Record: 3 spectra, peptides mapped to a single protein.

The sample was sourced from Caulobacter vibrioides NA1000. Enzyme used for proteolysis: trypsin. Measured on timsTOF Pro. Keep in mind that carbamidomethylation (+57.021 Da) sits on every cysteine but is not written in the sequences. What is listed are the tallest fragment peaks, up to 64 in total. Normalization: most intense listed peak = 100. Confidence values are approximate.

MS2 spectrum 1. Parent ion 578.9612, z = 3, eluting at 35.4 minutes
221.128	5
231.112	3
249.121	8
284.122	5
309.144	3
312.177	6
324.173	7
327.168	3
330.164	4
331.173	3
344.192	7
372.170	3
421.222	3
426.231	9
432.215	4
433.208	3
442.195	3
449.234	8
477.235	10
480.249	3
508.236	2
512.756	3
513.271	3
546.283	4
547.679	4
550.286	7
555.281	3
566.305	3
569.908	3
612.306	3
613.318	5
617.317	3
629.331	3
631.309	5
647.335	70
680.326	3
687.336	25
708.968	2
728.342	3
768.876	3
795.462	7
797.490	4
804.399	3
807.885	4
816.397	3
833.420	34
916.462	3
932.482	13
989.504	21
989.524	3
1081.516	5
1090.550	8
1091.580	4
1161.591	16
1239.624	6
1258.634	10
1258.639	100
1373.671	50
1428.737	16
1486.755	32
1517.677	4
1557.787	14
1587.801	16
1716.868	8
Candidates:
  FTIDPATGVWPTHHR: very strong
Fragment assignments:
  312.18 y2
  449.23 y3
  550.29 y4
  647.34 y5
  324.17 y5(2+)
  833.42 y6
  932.48 y7
  989.50 y8
  1090.55 y9
  1161.59 y10
  1258.64 y11
  1373.67 y12
  687.34 y12(2+)
  1486.76 y13
  1587.80 y14
  249.12 b2
  477.24 b4
  432.22 y3-17
  629.33 y5-18
  816.40 y6-17
  231.11 b2-18
  344.19 b3-18
  221.13 a2
  284.12 internal DPA
  327.17 internal PATG
  330.16 internal TID
  426.23 internal PATGV

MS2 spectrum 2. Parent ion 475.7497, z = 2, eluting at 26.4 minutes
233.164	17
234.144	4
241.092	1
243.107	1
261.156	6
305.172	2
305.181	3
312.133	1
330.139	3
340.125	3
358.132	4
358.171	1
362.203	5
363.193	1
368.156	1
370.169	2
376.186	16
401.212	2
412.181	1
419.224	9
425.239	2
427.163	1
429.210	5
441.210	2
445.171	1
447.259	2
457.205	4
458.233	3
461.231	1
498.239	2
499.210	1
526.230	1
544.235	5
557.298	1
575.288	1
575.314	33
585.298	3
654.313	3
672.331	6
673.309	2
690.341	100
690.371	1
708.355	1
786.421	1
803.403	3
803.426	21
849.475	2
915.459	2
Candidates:
  FLDVGGGASK: very strong
Fragment assignments:
  234.14 y2
  305.18 y3
  362.20 y4
  419.22 y5
  575.31 y7
  690.34 y8
  803.43 y9
  261.16 b2
  376.19 b3
  401.21 y5-18
  458.23 y6-18
  557.30 y7-18
  672.33 y8-18
  673.31 y8-17
  233.16 a2
  243.11 internal GGGA

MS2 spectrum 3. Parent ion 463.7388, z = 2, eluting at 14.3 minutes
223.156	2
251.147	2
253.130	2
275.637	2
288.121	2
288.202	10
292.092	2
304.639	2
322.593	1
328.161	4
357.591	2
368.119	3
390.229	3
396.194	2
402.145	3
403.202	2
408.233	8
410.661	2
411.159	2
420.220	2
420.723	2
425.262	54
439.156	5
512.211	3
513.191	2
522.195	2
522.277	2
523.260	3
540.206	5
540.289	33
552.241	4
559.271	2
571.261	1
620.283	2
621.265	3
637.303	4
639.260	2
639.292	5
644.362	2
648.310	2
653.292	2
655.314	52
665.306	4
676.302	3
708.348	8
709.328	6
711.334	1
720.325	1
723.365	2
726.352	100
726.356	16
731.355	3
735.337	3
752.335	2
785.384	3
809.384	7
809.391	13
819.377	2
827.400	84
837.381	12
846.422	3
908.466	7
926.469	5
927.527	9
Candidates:
  VTADDHLR: very strong
Fragment assignments:
  288.20 y2
  425.26 y3
  540.29 y4
  655.31 y5
  328.16 y5(2+)
  726.35 y6
  827.40 y7
  408.23 y3-17
  522.28 y4-18
  523.26 y4-17
  637.30 y5-18
  708.35 y6-18
  709.33 y6-17
  809.39 y7-18
  621.27 b6-18
  926.47 p
  288.12 internal TAD
  368.12 internal DDH
  439.16 internal ADDH

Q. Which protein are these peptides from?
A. Succinate--CoA ligase [ADP-forming] subunit beta (sucC, B8GYZ1).

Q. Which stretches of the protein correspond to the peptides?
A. FTIDPATGVWPTHHR (157-171), VTADDHLR (213-220), FLDVGGGASK (296-305).

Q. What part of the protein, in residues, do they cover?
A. They cover 33 of 399 residues (8%).